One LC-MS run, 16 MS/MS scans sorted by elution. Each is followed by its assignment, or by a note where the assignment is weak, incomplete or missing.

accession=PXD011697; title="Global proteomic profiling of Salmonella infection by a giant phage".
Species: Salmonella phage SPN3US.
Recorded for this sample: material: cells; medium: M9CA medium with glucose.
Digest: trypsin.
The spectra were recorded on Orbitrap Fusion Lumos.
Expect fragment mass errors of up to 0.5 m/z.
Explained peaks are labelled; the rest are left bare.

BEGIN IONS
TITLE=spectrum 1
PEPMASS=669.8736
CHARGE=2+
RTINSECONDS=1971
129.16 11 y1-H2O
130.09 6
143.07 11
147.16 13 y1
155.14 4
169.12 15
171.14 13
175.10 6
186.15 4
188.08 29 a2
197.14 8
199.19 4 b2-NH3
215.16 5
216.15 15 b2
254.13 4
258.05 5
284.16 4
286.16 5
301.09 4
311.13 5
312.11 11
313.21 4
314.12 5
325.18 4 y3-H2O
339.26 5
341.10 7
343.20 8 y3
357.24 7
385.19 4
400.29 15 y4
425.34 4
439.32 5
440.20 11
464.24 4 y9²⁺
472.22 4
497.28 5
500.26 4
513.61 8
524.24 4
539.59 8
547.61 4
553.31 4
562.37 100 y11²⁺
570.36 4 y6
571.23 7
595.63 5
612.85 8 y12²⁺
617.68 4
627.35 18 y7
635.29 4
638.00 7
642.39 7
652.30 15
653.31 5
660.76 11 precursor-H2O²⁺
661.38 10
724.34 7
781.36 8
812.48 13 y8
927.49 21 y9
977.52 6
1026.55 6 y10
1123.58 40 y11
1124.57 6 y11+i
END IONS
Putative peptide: NTPVDK[Carbamidomethyl]GGIGPVK [0.75]; something unlisted [0.25]

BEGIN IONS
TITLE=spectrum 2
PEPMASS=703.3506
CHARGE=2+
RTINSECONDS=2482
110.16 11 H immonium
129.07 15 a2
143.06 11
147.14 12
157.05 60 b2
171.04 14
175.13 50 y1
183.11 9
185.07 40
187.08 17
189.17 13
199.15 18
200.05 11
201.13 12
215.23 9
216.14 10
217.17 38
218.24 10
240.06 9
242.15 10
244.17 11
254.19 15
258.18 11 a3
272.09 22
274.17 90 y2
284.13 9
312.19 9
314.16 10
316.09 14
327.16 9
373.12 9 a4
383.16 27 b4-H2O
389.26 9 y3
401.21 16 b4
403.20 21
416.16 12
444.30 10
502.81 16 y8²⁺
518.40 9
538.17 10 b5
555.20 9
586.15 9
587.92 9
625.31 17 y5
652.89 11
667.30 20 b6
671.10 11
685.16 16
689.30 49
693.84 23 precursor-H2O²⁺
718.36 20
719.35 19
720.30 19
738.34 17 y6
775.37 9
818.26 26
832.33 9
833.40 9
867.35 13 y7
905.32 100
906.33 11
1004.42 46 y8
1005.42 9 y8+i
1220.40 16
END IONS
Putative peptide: VGEDHEIHVDVR selected as M+1 [0.99]
PTMs: none
Share of listed intensity explained: 39%
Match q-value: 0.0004

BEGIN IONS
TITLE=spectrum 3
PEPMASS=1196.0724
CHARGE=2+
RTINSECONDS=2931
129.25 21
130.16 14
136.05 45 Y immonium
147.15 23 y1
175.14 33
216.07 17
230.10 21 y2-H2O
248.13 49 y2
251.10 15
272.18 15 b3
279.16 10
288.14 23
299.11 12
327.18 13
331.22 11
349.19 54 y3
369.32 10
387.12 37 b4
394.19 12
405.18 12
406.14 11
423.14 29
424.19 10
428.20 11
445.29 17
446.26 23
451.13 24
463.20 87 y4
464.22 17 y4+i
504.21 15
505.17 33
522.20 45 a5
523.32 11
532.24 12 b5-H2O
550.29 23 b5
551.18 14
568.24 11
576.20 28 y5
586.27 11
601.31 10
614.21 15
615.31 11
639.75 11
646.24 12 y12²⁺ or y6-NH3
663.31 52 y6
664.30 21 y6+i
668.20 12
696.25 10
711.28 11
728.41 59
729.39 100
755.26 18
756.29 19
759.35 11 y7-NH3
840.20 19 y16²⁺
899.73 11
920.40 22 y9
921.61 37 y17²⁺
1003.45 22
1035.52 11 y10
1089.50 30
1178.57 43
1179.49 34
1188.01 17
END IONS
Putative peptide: VGDDYYSATQNK[Methyl]DGSISINTTK [0.65]; VGDDYYSATQNKD[Methyl]GSISINTTK [0.15]; something unlisted [0.20]
Positional isomers that this scan does not fully resolve.

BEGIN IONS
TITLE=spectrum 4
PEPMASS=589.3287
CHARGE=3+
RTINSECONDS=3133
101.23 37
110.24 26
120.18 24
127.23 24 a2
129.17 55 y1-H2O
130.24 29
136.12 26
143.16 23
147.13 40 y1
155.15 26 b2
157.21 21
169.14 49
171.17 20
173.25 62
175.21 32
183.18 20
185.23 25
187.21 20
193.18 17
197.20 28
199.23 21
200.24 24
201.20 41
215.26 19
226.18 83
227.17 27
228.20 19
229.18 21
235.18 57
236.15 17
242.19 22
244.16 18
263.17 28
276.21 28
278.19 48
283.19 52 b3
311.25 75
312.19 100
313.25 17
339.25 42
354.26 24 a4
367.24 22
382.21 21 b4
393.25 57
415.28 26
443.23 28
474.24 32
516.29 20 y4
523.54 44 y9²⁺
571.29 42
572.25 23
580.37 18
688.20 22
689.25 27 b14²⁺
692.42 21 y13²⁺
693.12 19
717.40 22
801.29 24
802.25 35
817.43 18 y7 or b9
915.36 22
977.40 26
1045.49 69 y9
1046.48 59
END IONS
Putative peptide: GPQVPAGLPMTEAQLKK selected as M+1 [0.90]
PTMs: none
Share of listed intensity explained: 21%
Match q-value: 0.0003

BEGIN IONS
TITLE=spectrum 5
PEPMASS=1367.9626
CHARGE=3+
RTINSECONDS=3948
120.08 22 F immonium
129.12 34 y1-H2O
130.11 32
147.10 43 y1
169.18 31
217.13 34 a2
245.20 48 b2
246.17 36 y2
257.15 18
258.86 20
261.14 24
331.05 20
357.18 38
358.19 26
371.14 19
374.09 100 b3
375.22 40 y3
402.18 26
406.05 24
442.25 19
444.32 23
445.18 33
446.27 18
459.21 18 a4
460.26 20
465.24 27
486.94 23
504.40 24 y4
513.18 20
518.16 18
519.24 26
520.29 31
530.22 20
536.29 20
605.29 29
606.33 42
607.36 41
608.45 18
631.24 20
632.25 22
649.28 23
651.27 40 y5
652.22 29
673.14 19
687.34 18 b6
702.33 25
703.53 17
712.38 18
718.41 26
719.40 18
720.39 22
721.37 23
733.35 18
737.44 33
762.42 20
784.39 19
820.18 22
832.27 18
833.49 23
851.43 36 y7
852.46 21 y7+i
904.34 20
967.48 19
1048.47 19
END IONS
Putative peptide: LMEIAQ[Deamidated]QQHAQQQAGSADASANNAKDDDVVDAEFEEVK [0.30]; LMEIAQQQHAQQQAGSADASANN[Deamidated]AKDDDVVDAEFEEVK [0.10]; LMEIAQQQHAQQQAGSADASAN[Deamidated]NAKDDDVVDAEFEEVK [0.10]; LMEIAQQQHAQQQAGSADASANNAKDDDVVDAEFEEVK selected as M+1 [0.10]; something unlisted [0.40]

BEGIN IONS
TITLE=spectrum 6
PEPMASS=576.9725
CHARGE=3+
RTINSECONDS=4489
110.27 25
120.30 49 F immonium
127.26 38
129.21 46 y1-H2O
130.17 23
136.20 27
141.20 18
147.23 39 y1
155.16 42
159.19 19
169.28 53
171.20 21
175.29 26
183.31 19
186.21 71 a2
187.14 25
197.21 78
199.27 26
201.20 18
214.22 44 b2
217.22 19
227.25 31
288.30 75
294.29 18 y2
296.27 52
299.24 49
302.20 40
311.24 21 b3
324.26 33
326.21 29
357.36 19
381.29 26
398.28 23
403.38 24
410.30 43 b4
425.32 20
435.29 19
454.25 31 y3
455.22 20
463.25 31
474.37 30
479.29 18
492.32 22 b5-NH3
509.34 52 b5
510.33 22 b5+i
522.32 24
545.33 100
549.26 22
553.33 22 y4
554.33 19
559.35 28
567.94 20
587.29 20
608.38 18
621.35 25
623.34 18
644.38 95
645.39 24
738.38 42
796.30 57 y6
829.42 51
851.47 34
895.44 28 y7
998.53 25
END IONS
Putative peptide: VNPVVPEVVN[Deamidated]QVC[Carbamidomethyl]FK [0.55]; VNPVVPEVVNQ[Deamidated]VC[Carbamidomethyl]FK [0.40]
Positional isomers that this scan does not fully resolve.

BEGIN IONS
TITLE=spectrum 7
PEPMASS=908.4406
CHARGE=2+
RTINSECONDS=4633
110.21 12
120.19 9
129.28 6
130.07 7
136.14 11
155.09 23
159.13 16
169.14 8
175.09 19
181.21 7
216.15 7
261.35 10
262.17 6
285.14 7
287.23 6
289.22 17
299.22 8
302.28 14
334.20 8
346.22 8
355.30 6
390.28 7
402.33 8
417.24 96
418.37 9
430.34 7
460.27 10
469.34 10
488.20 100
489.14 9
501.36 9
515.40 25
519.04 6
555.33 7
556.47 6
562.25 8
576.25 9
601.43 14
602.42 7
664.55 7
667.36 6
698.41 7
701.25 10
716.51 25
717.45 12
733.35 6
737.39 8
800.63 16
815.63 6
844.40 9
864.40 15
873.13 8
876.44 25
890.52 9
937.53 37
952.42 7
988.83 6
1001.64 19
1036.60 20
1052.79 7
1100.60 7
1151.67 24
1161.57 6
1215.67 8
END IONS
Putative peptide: unassigned

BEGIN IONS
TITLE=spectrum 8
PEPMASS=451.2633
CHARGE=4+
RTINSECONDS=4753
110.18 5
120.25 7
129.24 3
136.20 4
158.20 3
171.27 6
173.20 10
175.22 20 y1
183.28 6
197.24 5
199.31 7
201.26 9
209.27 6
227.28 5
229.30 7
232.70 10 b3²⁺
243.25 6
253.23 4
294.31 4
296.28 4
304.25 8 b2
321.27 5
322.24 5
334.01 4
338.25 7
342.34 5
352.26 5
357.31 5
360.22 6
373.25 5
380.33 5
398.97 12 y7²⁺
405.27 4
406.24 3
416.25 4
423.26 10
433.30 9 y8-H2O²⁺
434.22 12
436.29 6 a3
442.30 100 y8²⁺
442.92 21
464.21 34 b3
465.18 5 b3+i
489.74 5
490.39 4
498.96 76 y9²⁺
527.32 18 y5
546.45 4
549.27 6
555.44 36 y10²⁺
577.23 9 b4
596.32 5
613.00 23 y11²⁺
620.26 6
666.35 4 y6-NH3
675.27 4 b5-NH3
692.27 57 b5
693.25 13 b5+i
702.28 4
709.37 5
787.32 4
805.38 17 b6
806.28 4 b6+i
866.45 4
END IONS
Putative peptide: RFC[Carbamidomethyl]LDLLSLRPAAIR selected as M+1 [0.99]
PTMs: carbamidomethylation on C3
Share of listed intensity explained: 65%
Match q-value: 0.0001

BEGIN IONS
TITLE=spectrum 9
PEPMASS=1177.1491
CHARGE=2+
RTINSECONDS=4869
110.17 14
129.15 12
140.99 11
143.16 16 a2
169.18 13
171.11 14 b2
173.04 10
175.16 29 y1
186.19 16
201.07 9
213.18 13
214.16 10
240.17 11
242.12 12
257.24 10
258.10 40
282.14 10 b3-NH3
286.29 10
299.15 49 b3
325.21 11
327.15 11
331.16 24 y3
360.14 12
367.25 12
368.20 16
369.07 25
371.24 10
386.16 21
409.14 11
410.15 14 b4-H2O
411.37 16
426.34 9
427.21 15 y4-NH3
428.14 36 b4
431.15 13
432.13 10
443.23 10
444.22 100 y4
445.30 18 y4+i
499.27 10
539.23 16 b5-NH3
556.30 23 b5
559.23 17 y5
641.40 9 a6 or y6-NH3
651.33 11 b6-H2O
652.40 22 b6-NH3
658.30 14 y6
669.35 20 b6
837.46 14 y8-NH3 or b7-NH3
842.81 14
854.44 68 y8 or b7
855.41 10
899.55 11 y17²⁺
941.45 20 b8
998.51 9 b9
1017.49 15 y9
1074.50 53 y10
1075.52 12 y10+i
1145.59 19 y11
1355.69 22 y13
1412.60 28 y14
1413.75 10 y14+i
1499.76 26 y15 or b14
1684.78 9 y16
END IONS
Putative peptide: GIQEQLK[Carbamidomethyl]SGPLAGYPVVDLGVR [0.75]; something unlisted [0.25]

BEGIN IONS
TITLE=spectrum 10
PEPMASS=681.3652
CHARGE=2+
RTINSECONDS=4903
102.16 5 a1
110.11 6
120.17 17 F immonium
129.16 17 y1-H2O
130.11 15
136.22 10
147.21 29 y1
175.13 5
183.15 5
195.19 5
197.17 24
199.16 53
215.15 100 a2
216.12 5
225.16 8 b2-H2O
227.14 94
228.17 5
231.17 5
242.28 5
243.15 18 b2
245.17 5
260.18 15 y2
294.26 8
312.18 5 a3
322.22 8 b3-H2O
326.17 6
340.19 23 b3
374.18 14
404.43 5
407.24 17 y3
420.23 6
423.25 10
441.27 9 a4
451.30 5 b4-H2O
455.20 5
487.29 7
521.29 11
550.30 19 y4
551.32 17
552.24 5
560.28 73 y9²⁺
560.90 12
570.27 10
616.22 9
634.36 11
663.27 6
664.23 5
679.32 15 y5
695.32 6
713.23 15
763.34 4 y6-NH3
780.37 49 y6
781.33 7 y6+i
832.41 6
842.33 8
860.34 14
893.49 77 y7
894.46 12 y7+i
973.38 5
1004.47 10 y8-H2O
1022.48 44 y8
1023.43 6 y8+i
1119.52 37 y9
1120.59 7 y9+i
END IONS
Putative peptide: ELPELTEE[Methyl]FIK [0.85]; something unlisted [0.15]
PTMs: methylation on E8
Share of listed intensity explained: 59%
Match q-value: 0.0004

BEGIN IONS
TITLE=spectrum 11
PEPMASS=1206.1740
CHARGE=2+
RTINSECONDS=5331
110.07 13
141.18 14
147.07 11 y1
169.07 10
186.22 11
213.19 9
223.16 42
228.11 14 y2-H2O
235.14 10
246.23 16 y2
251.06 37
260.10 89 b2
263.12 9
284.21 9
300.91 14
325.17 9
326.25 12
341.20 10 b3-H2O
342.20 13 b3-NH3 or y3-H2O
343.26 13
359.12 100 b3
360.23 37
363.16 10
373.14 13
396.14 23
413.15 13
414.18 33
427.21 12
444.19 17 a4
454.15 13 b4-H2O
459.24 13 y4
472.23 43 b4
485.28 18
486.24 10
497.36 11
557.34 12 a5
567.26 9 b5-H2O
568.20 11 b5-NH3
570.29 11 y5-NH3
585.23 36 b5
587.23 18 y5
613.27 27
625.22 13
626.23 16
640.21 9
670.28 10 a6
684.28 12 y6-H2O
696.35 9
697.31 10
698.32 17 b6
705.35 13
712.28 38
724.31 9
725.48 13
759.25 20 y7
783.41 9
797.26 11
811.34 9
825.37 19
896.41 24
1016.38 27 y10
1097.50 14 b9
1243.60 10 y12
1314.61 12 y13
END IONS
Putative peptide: MQVILLDK[Carbamidomethyl]VANLGSLGDQVNVK [0.70]; something unlisted [0.30]

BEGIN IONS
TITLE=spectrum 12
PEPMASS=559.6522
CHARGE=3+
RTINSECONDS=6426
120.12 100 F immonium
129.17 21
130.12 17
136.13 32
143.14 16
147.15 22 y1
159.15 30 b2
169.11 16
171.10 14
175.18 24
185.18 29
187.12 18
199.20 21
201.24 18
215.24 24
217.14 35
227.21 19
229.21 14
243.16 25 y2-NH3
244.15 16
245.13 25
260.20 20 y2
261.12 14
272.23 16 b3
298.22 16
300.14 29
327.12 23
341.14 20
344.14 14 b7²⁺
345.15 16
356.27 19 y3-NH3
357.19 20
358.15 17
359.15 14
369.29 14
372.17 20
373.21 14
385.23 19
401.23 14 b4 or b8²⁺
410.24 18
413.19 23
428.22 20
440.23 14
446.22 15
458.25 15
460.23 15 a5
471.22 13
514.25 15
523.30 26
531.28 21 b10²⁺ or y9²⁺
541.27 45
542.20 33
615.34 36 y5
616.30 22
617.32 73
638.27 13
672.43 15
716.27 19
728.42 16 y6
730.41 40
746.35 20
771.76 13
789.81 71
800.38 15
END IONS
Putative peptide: SAIESQANFLLELIK selected as M+1 [0.85]; something unlisted [0.15]
PTMs: none
Share of listed intensity explained: 24%
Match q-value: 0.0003

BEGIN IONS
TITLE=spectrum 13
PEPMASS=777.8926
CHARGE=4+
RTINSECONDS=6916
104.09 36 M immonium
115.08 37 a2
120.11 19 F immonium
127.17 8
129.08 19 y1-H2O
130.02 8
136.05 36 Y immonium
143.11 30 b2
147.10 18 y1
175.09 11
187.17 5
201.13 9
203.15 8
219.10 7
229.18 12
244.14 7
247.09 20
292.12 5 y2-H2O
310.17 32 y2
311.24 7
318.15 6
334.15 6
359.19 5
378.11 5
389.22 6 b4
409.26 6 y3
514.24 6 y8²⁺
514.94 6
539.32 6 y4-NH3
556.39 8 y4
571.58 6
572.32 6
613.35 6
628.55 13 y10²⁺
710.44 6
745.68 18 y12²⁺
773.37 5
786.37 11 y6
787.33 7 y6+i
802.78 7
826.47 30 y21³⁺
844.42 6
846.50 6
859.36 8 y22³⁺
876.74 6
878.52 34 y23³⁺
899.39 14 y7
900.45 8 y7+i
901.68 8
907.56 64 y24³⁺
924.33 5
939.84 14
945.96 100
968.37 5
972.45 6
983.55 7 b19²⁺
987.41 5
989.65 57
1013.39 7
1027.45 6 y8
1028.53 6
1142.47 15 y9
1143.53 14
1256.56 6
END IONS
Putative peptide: AAMDSGVATRPIADFDAYIDKLTEFVYK selected as M+1 [0.99]
PTMs: none
Share of listed intensity explained: 54%
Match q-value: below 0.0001

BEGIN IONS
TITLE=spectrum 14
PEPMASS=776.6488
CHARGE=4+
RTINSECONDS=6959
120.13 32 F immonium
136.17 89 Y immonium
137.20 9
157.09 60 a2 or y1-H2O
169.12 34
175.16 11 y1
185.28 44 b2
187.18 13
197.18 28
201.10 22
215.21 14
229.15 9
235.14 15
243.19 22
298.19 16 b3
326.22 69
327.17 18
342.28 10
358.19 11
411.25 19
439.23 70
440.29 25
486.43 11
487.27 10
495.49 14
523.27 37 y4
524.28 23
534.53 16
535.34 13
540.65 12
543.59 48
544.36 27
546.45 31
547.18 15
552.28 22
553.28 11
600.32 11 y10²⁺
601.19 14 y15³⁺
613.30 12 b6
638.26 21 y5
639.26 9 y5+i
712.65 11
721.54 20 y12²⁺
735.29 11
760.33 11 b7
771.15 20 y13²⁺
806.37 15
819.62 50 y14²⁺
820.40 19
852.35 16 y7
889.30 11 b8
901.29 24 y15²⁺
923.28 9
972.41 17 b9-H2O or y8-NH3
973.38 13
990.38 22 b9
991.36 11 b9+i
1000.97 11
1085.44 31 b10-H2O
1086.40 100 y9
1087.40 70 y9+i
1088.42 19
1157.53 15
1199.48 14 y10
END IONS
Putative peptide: AILEDAFETIAEYPVEIIPHTIN[Deamidated]GYQR [0.95]
PTMs: deamidation on N23
Share of listed intensity explained: 50%
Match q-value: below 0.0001
Protein match: Uncharacterized protein (SPN3US_0254, G5DEZ7)

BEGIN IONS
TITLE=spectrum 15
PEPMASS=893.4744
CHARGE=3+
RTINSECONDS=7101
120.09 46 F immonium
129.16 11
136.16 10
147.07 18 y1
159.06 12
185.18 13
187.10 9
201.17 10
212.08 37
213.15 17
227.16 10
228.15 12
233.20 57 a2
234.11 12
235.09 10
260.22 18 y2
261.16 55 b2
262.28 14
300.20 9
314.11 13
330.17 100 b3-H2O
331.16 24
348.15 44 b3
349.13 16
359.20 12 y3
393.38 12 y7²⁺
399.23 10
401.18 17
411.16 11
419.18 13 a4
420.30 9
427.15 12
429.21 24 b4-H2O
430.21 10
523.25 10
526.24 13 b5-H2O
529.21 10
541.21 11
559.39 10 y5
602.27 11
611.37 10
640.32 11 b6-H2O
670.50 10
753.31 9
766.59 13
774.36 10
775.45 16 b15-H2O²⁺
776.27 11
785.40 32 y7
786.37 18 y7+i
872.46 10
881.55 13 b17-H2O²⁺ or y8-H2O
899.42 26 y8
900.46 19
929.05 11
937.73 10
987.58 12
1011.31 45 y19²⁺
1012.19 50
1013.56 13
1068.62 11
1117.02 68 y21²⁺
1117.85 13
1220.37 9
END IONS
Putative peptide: LFSVPNPGAAEDFLSVINPESLVIK with a sodium ion in place of a proton (+21.982 Da) (unlocalised) [0.90]

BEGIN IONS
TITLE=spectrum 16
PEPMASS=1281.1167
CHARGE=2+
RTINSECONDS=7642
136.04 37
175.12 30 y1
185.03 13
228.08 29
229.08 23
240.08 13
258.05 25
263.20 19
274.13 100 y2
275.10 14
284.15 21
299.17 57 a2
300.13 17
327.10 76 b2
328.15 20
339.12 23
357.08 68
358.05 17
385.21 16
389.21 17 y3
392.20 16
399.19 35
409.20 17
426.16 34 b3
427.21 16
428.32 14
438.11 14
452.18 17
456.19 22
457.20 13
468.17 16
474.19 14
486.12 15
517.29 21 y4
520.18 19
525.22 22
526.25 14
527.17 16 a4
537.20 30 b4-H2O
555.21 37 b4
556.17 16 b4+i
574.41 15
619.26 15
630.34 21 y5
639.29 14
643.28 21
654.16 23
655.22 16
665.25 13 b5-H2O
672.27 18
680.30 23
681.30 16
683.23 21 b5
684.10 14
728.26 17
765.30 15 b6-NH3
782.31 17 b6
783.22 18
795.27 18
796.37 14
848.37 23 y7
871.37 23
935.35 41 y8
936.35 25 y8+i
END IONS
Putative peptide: YYVEQVIDSTAENISSMLQDVR selected as M+1 [0.95]
PTMs: none
Share of listed intensity explained: 41%
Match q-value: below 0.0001